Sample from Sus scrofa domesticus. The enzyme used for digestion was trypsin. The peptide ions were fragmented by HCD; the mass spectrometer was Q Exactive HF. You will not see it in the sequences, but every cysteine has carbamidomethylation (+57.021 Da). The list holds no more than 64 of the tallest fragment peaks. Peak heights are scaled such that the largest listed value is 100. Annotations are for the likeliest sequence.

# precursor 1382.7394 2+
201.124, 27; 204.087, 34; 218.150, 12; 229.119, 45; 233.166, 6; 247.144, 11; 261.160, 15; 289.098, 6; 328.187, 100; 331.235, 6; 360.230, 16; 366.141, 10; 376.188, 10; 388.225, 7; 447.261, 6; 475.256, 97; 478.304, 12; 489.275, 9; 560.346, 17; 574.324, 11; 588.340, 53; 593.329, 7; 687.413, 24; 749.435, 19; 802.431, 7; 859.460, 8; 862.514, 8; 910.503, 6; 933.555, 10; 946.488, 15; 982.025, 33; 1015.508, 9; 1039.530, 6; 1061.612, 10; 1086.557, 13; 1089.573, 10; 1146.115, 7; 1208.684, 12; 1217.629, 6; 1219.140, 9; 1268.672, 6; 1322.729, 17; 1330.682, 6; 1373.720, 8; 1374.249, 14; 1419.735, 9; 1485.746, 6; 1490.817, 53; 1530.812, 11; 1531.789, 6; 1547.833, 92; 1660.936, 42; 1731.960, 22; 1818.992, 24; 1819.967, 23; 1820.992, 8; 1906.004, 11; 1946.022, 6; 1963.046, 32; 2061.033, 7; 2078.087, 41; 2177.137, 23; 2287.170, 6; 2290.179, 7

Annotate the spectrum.
y2 at 218.15, y3 at 331.24, y4 at 478.30, y5 at 593.33, y6 at 749.44, y7 at 862.51, y8 at 933.56, y9 at 1061.61, y10 at 1208.68, y11 at 1322.73, y13 at 1490.82, y14 at 1547.83, y15 at 1660.94, y16 at 1731.96, y17 at 1818.99, y18 at 1906.00, y19 at 1963.05, y19²⁺ at 982.03, y20 at 2078.09, y20²⁺ at 1039.53, y21 at 2177.14, y23²⁺ at 1219.14, y24²⁺ at 1268.67, b2 at 229.12, b3 at 328.19, b4 at 475.26, b5 at 588.34, b6 at 687.41, b7 at 802.43, b8 at 859.46, b9 at 946.49, b12 at 1217.63, b22 at 2287.17, y14-NH3 at 1530.81, y19-NH3 at 1946.02, y20-NH3 at 2061.03, b10-H2O at 1015.51, a2 at 201.12, a4 at 447.26, a5 at 560.35, prec-H2O²⁺ at 1373.72, FL-CO internal at 233.17, VF internal at 247.14, FL internal at 261.16, IVF internal at 360.23, DFI internal at 376.19

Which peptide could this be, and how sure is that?
DIVFLVDGSSALGPANFQAIRDFIAK (0.99)